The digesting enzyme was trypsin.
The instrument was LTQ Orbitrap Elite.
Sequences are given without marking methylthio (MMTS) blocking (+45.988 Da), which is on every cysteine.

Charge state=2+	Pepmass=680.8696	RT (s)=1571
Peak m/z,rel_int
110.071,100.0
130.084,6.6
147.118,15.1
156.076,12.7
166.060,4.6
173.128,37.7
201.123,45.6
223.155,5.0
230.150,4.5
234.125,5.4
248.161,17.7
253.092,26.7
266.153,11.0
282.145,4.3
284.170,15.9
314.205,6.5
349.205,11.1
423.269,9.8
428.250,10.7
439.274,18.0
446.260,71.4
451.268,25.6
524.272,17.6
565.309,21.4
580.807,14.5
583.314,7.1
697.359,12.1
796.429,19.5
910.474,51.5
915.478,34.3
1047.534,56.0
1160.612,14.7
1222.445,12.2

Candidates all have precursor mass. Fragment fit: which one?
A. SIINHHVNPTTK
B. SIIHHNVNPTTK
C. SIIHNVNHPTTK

C
Count the b and y ions that match: 13 for A, 12 for B and 16 for C.

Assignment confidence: 99%
Fragment annotation:
110.071 → immonium H
173.128 → a2
201.123 → b2
230.150 → y2-H2O
248.161 → y2
314.205 → b3
349.205 → y3
423.269 → a4
428.250 → y4-H2O
446.260 → y4
451.268 → b4
524.272 → y9 2+
565.309 → b5
580.807 → y10 2+
583.314 → y5
697.359 → y6
796.429 → y7
910.474 → y8
915.478 → b8
1047.534 → y9
1160.612 → y10